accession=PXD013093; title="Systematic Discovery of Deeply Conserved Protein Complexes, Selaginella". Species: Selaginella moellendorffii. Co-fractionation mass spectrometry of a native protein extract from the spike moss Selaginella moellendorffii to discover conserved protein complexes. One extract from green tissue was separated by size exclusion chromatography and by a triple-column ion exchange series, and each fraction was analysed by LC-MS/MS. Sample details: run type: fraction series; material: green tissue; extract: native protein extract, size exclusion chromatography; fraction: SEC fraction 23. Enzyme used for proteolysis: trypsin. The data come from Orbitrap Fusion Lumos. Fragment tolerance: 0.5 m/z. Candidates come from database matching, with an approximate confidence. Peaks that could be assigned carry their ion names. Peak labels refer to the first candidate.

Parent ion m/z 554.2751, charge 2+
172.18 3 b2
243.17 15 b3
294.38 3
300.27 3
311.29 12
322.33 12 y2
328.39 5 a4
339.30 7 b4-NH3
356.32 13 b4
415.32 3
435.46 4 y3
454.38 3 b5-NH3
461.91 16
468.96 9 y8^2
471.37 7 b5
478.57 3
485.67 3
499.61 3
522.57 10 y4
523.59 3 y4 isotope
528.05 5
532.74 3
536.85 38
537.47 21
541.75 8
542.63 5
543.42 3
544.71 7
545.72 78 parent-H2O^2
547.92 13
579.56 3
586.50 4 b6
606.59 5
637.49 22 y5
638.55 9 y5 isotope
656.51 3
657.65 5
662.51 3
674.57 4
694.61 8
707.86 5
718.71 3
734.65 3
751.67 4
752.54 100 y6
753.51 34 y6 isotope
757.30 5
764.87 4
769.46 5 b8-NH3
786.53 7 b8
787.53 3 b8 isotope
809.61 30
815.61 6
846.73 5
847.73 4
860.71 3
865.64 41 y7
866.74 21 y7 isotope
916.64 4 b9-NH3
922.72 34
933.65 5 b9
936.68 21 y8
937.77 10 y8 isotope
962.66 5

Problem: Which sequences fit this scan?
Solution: GNALDDSLFR
ID confidence: 0.99
Close rivals: none close

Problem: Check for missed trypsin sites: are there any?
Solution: Missed sites: 0.

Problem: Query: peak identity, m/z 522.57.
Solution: It is y4 at m/z 522.57: the last 4 residues (SLFR), charge 1+.

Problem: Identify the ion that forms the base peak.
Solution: At m/z 752.54: y6, corresponding to the last 6 residues (DDSLFR), charge 1+.

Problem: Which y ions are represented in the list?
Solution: y2, y3, y4, y5, y6, y7 and y8.